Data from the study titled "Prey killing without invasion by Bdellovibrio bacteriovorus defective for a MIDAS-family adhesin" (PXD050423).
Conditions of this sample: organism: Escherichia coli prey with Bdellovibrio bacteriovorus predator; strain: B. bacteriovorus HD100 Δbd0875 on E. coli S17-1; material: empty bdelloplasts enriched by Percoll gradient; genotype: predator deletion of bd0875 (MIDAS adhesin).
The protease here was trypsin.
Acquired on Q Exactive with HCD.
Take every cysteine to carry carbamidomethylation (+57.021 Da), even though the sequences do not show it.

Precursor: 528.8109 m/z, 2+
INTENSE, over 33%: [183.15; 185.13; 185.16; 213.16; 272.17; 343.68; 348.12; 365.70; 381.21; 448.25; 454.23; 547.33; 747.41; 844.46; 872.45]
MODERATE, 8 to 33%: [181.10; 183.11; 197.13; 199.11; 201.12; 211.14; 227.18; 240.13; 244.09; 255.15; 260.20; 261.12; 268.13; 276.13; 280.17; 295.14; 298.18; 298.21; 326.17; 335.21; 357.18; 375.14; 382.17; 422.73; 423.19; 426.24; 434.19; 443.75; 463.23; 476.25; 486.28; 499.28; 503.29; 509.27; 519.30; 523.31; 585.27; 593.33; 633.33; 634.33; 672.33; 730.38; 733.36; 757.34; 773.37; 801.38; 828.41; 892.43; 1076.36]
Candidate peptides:
- VLPLDQMLK | 0.99
Modified residues: none; Formula: C48H85N11O13S; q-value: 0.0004; Measured neutral mass: 1055.607 Da; Specificity: one end was not made by the enzyme; Residues the ladder does not order: V1-L2, Q6-M7, L8-K9
Labelled peaks:
260.20,y2
519.30,y4
634.33,y5
747.41,y6
844.46,y7
422.73,y7 2+
213.16,b2
730.38,y6-NH3
365.70,y6-NH3 2+
185.16,a2
326.17,internal-PLD
357.18,internal-LDQ
375.14,internal-DQM
454.23,internal-PLDQ
585.27,internal-PLDQM